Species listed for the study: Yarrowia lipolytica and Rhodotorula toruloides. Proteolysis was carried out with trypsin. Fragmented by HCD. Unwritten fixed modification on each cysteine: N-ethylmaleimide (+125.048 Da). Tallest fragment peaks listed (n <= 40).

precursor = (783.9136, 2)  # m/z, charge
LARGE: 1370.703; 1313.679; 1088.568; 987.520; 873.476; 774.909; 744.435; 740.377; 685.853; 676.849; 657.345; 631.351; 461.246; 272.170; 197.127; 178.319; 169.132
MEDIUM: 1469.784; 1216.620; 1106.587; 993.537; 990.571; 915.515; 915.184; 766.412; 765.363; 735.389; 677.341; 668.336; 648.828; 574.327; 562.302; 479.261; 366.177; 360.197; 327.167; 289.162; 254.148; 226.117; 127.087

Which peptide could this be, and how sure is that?
  PVGPQTNEIGITANR, 0.99

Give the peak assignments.
y2 (289.162) | y3 (360.197) | y4 (461.246) | y5 (574.327) | y6 (631.351) | y7 (744.435) | y8 (873.476) | y9 (987.520) | y10 (1088.568) | y11 (1216.620) | y12 (1313.679) | y12++ (657.345) | y13 (1370.703) | y13++ (685.853) | y14 (1469.784) | y14++ (735.389) | b2 (197.127) | b3 (254.148) | b5 (479.261) | b11 (1106.587) | y12-NH3++ (648.828) | y13-H2O++ (676.849) | y13-NH3++ (677.341) | b6-H2O (562.302) | a2 (169.132) | p-H2O++ (774.909) | int(PQ) (226.117) | int(PQT) (327.167)

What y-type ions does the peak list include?
y2, y3, y4, y5, y6, y7, y8, y9, y10, y11, y12, y13 and y14.

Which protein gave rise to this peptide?
RHTO0S20e01464g1_1 (RHTO0S_20e01464g, A0A061BFQ6, Rhodotorula toruloides), residues 97 to 111; it is shared, with other genes numbering 1.

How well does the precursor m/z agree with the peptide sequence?
By calculation the m/z is 783.9154, which means an error of -2.2 ppm.

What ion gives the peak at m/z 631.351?
Peak m/z 631.351 -> y6: the last 6 residues (GITANR), charge 1+.